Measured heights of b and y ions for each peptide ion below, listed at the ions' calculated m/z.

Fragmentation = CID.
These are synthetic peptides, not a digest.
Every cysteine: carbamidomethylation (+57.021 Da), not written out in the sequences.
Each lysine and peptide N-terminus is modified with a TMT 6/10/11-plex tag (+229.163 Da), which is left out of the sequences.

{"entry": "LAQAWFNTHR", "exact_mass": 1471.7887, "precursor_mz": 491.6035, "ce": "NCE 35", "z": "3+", "mz": [175.119,264.138,312.178,337.672,343.254,413.226,414.291,430.712,466.230,527.268,542.350,613.387,649.846,674.337,799.466,860.416,931.453,946.535], "intensity": [50,30,80,230,20,190,130,190,80,600,320,1000,100,780,310,110,30,30], "label": ["y1","y4^2","y2","y5^2","b1","y3","b2","y6^2","y7^2","y4","b3","b4","b9^2","y5","b5","y6","y7","b6"]}

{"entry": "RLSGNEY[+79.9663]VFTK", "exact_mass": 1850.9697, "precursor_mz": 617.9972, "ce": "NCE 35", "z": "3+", "mz": [193.639,250.181,293.697,312.700,322.208,376.276,379.230,386.271,443.751,477.323,499.355,548.270,565.266,624.392,643.409,677.318,688.334,723.460,733.860,738.858,757.452,886.494,966.490,1095.532,1129.524,1209.575,1228.593,1266.597], "intensity": [10,10,30,10,40,300,280,30,500,470,20,30,1000,520,20,10,280,280,20,30,20,30,110,20,10,10,20,10], "label": ["b1^2","b2^2","b3^2","y3^2","b4^2","y1","b5^2","b1","b6^2","y2","b2","y6^2","b7^2","y3","b4","y9^2","b9^2","y4","y10^2","b10^2","b5","b6","y5","y6","b7","y7","b8","y8"]}

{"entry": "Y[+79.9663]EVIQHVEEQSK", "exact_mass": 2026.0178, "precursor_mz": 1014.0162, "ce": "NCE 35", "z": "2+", "mz": [376.276,463.308,473.200,543.293,589.794,591.366,602.242,654.315,663.864,701.311,713.399,718.837,720.409,777.920,782.866,814.395,826.382,849.452,942.453,948.520,1079.512,1085.579,1178.581,1213.637,1307.623,1326.721,1425.790,1436.666,1554.833,1564.725,1651.757], "intensity": [210,240,190,10,20,300,390,20,10,560,10,70,520,10,20,830,40,770,1000,630,380,890,450,450,310,340,180,220,120,150,30], "label": ["y1","y2","b1","y7^2","b7^2","y3","b2","b8^2","y9^2","b3","y10^2","b9^2","y4","y11^2","b10^2","b4","b11^2","y5","b5","y6","b6","y7","b7","y8","b8","y9","y10","b9","y11","b10","b11"]}

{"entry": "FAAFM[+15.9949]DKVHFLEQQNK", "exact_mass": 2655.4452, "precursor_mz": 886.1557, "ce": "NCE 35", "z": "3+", "mz": [376.276,692.889,746.436,761.418,813.417,834.952,865.012,875.478,928.444,956.016,988.562,1135.631,1141.096,1272.690], "intensity": [10,10,20,10,10,20,1000,10,20,10,20,20,20,10], "label": ["y1","b8^2","y4","b9^2","b5","b10^2","y10^2","y5","b6","b12^2","y6","y7","b15^2","y8"]}

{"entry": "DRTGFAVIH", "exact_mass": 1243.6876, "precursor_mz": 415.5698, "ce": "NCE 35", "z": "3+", "mz": [156.077,251.153,269.161,345.197,403.722,439.266,488.774,545.316,976.541], "intensity": [170,20,20,20,10,70,290,1000,50], "label": ["y1","b2^2","y2","b1","b5^2","y4","b7^2","b8^2","b7"]}

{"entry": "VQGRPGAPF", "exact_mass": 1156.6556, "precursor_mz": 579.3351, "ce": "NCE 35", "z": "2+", "mz": [263.139,322.679,329.239,334.176,335.714,384.240,391.198,412.751,448.269,457.297,488.250,496.796,514.319,644.352,670.420,701.373,824.494,829.432,895.531], "intensity": [1000,24,428,60,179,24,12,202,464,476,476,369,95,36,381,333,24,810,190], "label": ["y2","y6^2","b1","y3","b4^2","b5^2","y4","b6^2","b7^2","b2","y5","b8^2","b3","y6","b4","y7","b6","y8","b7"]}

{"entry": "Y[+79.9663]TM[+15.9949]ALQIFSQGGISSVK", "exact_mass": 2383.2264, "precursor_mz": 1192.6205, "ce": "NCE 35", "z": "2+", "mz": [376.276,473.200,475.344,502.801,546.317,562.376,574.248,619.851,649.408,676.393,721.283,740.422,762.492,792.320,796.964,819.514,832.483,876.535,905.404,906.000,956.524,1004.594,1033.463,1091.626,1146.547,1238.694,1293.615,1351.778,1380.647,1479.837,1508.706,1565.727,1592.921,1622.749,1663.958,1735.833,1810.993,1822.865,1909.897,1912.041], "intensity": [440,230,140,10,40,230,90,30,430,30,60,40,100,110,40,240,30,710,360,80,60,330,500,720,1000,790,370,550,50,380,150,100,180,70,110,230,60,10,10,100], "label": ["y1","b1","y2","y8^2","y9^2","y3","b2","y10^2","y4","y11^2","b3","y12^2","y5","b4","y13^2","y6","y14^2","y7","b5","y15^2","y16^2","y8","b6","y9","b7","y10","b8","y11","b9","y12","b10","b11","y13","b12","y14","b13","y15","b14","b15","y16"]}

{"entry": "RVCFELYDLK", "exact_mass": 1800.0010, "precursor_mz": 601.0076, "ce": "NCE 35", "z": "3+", "mz": [323.189,376.276,384.229,386.271,396.723,461.244,489.360,505.292,517.786,578.826,604.387,645.370,656.831,658.842,713.374,767.450,792.439,880.534,921.481,1009.577,1034.565,1156.645,1197.629,1312.656], "intensity": [20,340,10,20,30,720,990,10,610,90,100,10,1000,20,130,300,20,130,80,20,100,10,10,30], "label": ["b3^2","y1","y4^2","b1","b4^2","b5^2","y2","y6^2","b6^2","y7^2","y3","b3","b8^2","y8^2","b9^2","y4","b4","y5","b5","y6","b6","y7","b7","b8"]}

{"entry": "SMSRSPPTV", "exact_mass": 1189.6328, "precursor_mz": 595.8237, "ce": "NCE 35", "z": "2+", "mz": [219.134,316.187,317.202,328.690,346.192,372.206,389.708,413.239,438.234,448.243,486.760,500.271,535.275,537.284,656.373,691.376,743.405,778.408,874.445,875.461], "intensity": [30,180,130,10,320,140,220,1000,30,130,210,100,110,520,40,310,250,320,150,70], "label": ["y2","y3","b1","y6^2","b4^2","y7^2","b5^2","y4","b6^2","b2","b7^2","y5","b3","b8^2","y6","b4","y7","b5","y8","b6"]}

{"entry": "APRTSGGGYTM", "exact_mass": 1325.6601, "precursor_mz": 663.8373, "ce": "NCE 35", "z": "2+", "mz": [251.106,301.207,371.724,400.235,414.169,428.746,457.256,513.737,538.788,554.361,585.234,589.312,742.441,773.313,799.462,856.484,913.505,929.415,1026.467,1076.569,1177.616], "intensity": [148,296,37,37,25,37,123,12,358,74,12,1000,25,12,12,37,123,25,889,259,62], "label": ["y2","b1","b5^2","b6^2","y3","b7^2","b8^2","y10^2","b9^2","b3","y6","b10^2","b5","y8","b6","b7","b8","y9","y10","b9","b10"]}

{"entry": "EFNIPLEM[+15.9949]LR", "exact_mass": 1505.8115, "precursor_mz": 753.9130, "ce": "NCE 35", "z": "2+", "mz": [288.203,359.213,435.238,506.281,564.281,620.324,677.365,733.408,774.418,830.461,887.502,943.545,1001.545,1072.588,1148.613,1219.623,1332.707], "intensity": [30,270,110,130,20,480,30,1000,390,30,90,150,110,390,170,50,60], "label": ["y2","b1","y3","b2","y4","b3","y5","b4","y6","b5","y7","b6","y8","b7","y9","b8","b9"]}